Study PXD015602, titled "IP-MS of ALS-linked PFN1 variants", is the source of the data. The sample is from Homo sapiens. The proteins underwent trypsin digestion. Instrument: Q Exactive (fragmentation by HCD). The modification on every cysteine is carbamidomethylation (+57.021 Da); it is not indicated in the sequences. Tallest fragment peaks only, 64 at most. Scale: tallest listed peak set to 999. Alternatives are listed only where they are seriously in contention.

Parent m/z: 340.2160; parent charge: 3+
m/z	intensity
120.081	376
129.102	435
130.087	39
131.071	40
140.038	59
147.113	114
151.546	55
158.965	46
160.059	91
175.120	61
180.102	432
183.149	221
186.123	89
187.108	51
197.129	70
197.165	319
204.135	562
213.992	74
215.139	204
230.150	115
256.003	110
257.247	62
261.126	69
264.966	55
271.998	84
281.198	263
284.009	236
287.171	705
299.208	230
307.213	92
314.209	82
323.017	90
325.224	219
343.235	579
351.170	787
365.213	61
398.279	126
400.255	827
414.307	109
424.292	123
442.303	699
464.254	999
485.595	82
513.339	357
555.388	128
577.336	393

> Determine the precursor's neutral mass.
Taking the proton mass 1.00728 off the m/z and then multiplying by 3 gives 1017.626 Da.

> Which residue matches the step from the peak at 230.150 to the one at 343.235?
Spacing 113.085 -> leucine or isoleucine (L/I), residue mass 113.084.

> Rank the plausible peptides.
#1 KTLVLLM[+15.9949]GK (very strong)

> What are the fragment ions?
129.102 y1-H2O, 130.087 y1-NH3, 147.113 y1, 186.123 y2-H2O, 187.108 y2-NH3, 197.129 internal-TL-H2O, 204.135 y2, 215.139 internal-TL, 230.150 b2, 261.126 internal-LM[+15.9949], 287.171 y3-CH4SO, 314.209 internal-TLV, 325.224 b3-H2O, 343.235 b3, 351.170 y3, 400.255 y4-CH4SO, 414.307 a4, 424.292 b4-H2O, 442.303 b4, 464.254 y4, 513.339 y5-CH4SO, 555.388 b5, 577.336 y5

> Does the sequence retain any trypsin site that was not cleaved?
Missed sites: 1, after K1.

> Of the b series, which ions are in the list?
b2, b3, b4 and b5.